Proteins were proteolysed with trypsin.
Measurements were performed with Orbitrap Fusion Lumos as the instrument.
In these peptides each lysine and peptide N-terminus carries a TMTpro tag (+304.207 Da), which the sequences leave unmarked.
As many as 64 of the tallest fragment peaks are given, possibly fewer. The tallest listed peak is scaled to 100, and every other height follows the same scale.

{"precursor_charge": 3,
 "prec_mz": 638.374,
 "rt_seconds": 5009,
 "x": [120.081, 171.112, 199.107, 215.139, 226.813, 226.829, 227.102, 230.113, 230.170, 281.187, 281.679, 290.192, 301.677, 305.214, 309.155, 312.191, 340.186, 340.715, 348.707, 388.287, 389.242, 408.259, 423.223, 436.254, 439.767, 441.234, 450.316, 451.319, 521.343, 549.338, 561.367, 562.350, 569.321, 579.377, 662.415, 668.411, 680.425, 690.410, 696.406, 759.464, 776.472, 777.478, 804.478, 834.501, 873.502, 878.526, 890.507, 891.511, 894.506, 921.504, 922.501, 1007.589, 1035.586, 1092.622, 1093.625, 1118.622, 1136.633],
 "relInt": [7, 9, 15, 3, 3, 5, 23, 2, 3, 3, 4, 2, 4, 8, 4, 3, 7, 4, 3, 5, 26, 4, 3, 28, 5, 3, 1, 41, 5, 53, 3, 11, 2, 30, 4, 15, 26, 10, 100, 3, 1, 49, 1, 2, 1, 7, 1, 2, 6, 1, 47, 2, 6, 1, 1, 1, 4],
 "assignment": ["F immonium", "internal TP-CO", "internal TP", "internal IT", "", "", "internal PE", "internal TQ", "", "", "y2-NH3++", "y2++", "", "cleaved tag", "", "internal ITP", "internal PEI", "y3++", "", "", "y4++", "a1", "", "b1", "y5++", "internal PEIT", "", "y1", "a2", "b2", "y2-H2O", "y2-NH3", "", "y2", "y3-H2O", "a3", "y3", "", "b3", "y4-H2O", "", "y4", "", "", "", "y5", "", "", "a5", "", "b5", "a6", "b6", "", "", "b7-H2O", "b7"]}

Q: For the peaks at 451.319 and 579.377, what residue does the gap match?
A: With a residue mass of 128.059, glutamine (Q) matches the gap of 128.058.

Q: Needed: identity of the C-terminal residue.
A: Lysine, K.

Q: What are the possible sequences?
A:
1) MLFPEITPTQK (99%)

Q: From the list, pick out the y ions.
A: y1, y2, y3, y4 and y5.

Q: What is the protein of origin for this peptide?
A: Methylisocitrate lyase (Bd2502, Q6MKA5), residues 1 to 11.